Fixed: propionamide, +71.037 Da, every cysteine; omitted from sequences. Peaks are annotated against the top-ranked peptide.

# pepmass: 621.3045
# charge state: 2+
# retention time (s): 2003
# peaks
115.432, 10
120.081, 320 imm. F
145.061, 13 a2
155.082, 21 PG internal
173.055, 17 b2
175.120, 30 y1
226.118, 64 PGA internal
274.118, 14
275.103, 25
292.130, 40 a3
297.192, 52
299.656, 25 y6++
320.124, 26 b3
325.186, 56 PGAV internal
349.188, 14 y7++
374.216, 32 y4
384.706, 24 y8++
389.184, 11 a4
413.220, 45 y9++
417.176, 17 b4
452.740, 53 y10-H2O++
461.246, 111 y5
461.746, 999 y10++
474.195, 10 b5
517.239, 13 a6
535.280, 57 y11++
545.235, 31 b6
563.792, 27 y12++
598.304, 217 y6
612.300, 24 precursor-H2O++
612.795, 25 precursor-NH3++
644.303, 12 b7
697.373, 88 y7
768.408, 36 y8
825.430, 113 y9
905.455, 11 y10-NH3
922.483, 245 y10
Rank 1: N(deam)GFPGAVHSGAAR (99%)
Molecular formula: C53H80N18O17
Monoisotopic mass: 1240.5949 Da
Explained intensity: 97%
Bond coverage: 10 of 12
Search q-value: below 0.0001
Source protein: Peroxisomal trans-2-enoyl-CoA reductase (PECR, A0AAA9TYP4)
Residues: 165-177
Protein's organism: Bos taurus
Order not shown by the fragments: G10-A12

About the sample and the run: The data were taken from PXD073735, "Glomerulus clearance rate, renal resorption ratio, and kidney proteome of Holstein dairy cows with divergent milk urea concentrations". The sample comes from Bos taurus. Cleavage enzyme: trypsin. Instrument: Q Exactive HF.